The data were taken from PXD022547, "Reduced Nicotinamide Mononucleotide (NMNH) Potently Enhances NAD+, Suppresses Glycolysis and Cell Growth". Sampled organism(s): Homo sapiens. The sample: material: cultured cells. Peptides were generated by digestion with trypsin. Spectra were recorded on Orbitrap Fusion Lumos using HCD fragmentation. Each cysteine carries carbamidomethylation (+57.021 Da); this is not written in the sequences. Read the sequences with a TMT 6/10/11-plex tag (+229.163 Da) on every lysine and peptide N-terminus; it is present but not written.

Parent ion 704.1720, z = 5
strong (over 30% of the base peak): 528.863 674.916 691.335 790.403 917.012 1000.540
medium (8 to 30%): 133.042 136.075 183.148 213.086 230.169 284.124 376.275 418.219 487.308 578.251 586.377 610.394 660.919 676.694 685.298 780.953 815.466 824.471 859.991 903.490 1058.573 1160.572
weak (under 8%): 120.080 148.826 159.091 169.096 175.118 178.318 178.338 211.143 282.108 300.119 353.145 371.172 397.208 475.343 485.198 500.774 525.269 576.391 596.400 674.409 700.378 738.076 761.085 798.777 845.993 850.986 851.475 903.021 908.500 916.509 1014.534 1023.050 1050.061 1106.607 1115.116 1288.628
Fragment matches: y1 = 175.12; y3 = 418.22; y4 = 578.25; y5 = 691.34; y6 = 790.40; y7 = 903.49; y8 = 1000.54; y8 2+ = 500.77; y9 = 1160.57; y10 = 1288.63; b3 = 487.31; b4 = 586.38; b6 2+ = 528.86; b7 2+ = 610.39; b8 2+ = 674.92; b10 2+ = 780.95; b11 2+ = 824.47; b12 2+ = 859.99; b13 2+ = 917.01; b15 2+ = 1023.05; b16 2+ = 1058.57; b17 2+ = 1115.12; b11-H2O 2+ = 815.47; b12-H2O 2+ = 850.99; b12-NH3 2+ = 851.48; b13-NH3 2+ = 908.50; b15-NH3 2+ = 1014.53; b16-NH3 2+ = 1050.06; b17-NH3 2+ = 1106.61; PI-CO internal = 183.15; PI internal = 211.14; PD internal = 213.09; PDS-H2O internal = 282.11; PDA internal = 284.12; PDS internal = 300.12; CPI internal = 371.17; PDAL internal = 397.21; PDSAN internal = 485.20; PDALQ internal = 525.27; PDALQC internal = 685.30; Imm-C(cam) = 133.04; Imm-Y = 136.08; Imm-W = 159.09; tag ion = 230.17
Suggested sequence: GSIVLKYEPDSANPDALQCPIVLCGWR (confidence 99%)
Elemental formula: C151[13C]8H252N38[15N]2O45S2; Precursor error: -2.1 ppm; Cleavages seen: 20 of 26; Protein match: RNA cytosine C(5)-methyltransferase NSUN2 (NSUN2, Q08J23); Protein positions: 655-681; Protein's organism: Homo sapiens